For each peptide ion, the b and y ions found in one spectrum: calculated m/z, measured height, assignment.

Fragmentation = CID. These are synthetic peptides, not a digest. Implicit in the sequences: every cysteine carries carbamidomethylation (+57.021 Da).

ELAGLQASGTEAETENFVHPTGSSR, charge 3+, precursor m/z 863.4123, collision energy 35
371.1925/3 b4,
484.2766/5 b5,
551.2755/2 y10^2,
604.3049/9 y6,
612.3351/4 b6,
615.7968/1 y11^2,
666.3206/11 y12^2,
683.3723/5 b7,
730.8419/4 y13^2,
741.3638/7 y7,
766.3604/8 y14^2,
770.4043/4 b8,
827.4258/3 b9,
830.8817/10 y15^2,
840.4323/2 y8,
881.4056/6 y16^2,
909.9163/42 y17^2,
928.4734/2 b10,
953.4323/75 y18^2,
987.5007/2 y9,
988.9509/100 y19^2,
992.9660/2 b19^2,
1052.9801/92 y20^2,
1057.5160/2 b11,
1101.5436/1 y10,
1109.5222/12 y21^2,
1120.5270/3 b22^2,
1138.0330/37 y22^2,
1173.5515/25 y23^2,
1230.5862/1 y11

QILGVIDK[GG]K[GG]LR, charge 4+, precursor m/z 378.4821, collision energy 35
175.1190/2 y1,
242.1499/2 b2,
258.1645/4 y4^3,
265.6741/2 y3^2,
288.2030/4 y2,
296.5068/7 y5^3,
334.2014/66 y6^3,
355.2340/2 b3,
367.2242/5 y7^3,
386.7430/13 y4^2,
408.5751/1 b9^3,
412.2554/13 b4,
423.9261/16 y9^3,
444.2565/76 y5^2,
461.6208/1 y10^3,
491.2900/3 b8^2,
500.7986/100 y6^2,
511.3239/23 b5,
530.3409/3 y3,
550.3328/3 y7^2,
578.8435/11 y8^2,
635.3855/2 y9^2

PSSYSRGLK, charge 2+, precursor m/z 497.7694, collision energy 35
147.1128/9 y1,
185.0921/23 b2,
260.1969/3 y2,
272.1241/5 b3,
317.2183/8 y3,
339.6639/5 b6^2,
362.2110/3 y6^2,
368.1747/5 b7^2,
405.7271/33 y7^2,
424.7167/19 b8^2,
435.1874/9 b4,
449.2431/100 y8^2,
473.3195/19 y4,
560.3515/28 y5,
678.3206/8 b6,
723.4148/27 y6,
735.3420/6 b7,
810.4468/72 y7,
848.4261/50 b8,
897.4789/47 y8

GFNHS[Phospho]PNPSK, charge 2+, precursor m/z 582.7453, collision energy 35
205.0972/1 b2,
234.1448/5 y2,
271.6503/2 y5^2,
319.1401/1 b3,
331.1976/44 y3,
355.1495/1 y6^2,
360.6287/1 b6^2,
417.6501/1 b7^2,
423.6789/11 y7^2,
445.2405/5 y4,
456.1990/11 b4,
466.1765/2 b8^2,
480.7004/33 y8^2,
509.6926/13 b9^2,
542.2933/100 y5,
554.2346/4 y9^2,
623.1973/32 b5,
709.2916/16 y6,
720.2501/3 b6,
834.2930/40 b7,
846.3506/10 y7,
960.3935/4 y8,
1018.3778/9 b9

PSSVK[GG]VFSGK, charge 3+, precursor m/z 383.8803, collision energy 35
147.1128/2 y1,
185.0921/3 b2,
204.1343/7 y2,
219.6210/10 y4^2,
269.1552/8 y5^2,
272.1241/3 b3,
291.1663/42 y3,
307.1689/49 b5^2,
356.7030/40 b6^2,
371.1925/30 b4,
390.2242/11 y6^2,
430.2372/21 b7^2,
438.2347/100 y4,
439.7584/2 y7^2,
473.7533/5 b8^2,
483.2744/5 y8^2,
526.7904/5 y9^2,
537.3031/50 y5,
613.3304/11 b5,
712.3988/7 b6

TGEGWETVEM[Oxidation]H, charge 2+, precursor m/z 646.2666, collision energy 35
288.1190/9 b3,
303.1122/8 y2,
316.6391/5 y5^2,
345.1405/8 b4,
381.1603/4 y6^2,
432.1548/32 y3,
474.2000/8 y7^2,
502.7108/9 y8^2,
531.2198/54 b5,
567.2321/25 y9^2,
595.7428/20 y10^2,
632.2708/86 y5,
660.2624/12 b6,
761.3101/100 b7,
860.3785/24 b8,
947.3928/25 y7,
989.4211/7 b9,
1004.4142/53 y8,
1133.4568/4 y9,
1136.4564/6 b10

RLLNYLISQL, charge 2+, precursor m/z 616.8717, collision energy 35
260.1605/4 y2,
330.6950/11 b5^2,
347.1925/26 y3,
383.2765/3 b3,
387.2371/5 b6^2,
443.7791/23 b7^2,
460.2766/11 y4,
487.2951/10 b8^2,
497.3195/6 b4,
551.3244/16 b9^2,
573.3607/9 y5,
660.3828/9 b5,
736.4240/5 y6,
773.4669/29 b6,
850.4669/2 y7,
886.5509/100 b7,
963.5510/2 y8,
973.5829/15 b8,
1101.6415/4 b9

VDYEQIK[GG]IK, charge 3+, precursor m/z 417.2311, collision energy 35
147.1128/7 y1,
215.1026/24 b2,
251.6710/11 y3^2,
260.1969/40 y2,
308.2130/7 y4^2,
372.2423/9 y5^2,
378.1660/6 b3,
436.7636/2 y6^2,
495.7482/12 b7^2,
502.3347/100 y3,
507.2086/10 b4,
518.2953/99 y7^2,
552.2902/6 b8^2,
575.8088/48 y8^2,
615.4188/19 y4,
635.2672/48 b5,
743.4774/4 y5,
748.3512/10 b6,
990.4891/2 b7

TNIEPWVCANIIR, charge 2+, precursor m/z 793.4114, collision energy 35
288.2030/2 y2,
329.1819/7 b3,
401.2871/1 y3,
458.2245/22 b4,
515.3300/4 y4,
516.2764/2 y8^2,
564.8028/12 y9^2,
586.3671/4 y5,
629.3240/5 y10^2,
685.8661/6 y11^2,
741.3566/3 b6,
742.8876/1 y12^2,
746.3978/18 y6,
840.4250/9 b7,
845.4662/7 y7,
1000.4557/2 b8,
1031.5455/3 y8,
1071.4928/2 b9,
1128.5983/100 y9,
1257.6409/14 y10,
1298.6198/3 b11,
1370.7250/3 y11,
1411.7039/2 b12

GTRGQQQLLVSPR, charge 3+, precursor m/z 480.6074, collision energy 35
175.1190/1 y1,
229.6397/1 y4^2,
272.1717/4 y2,
286.1818/6 y5^2,
314.6617/3 b6^2,
315.1775/3 b3,
342.7238/5 y6^2,
359.2037/36 y3,
372.1990/2 b4,
378.6910/23 b7^2,
406.7531/4 y7^2,
435.2330/100 b8^2,
458.2722/100 y4,
470.7823/3 y8^2,
491.7751/33 b9^2,
500.2576/6 b5,
541.3093/36 b10^2,
571.3562/88 y5,
584.8253/6 b11^2,
628.3162/5 b6,
641.3729/2 y11^2,
684.4403/22 y6,
756.3748/6 b7,
812.4988/3 y7,
869.4588/6 b8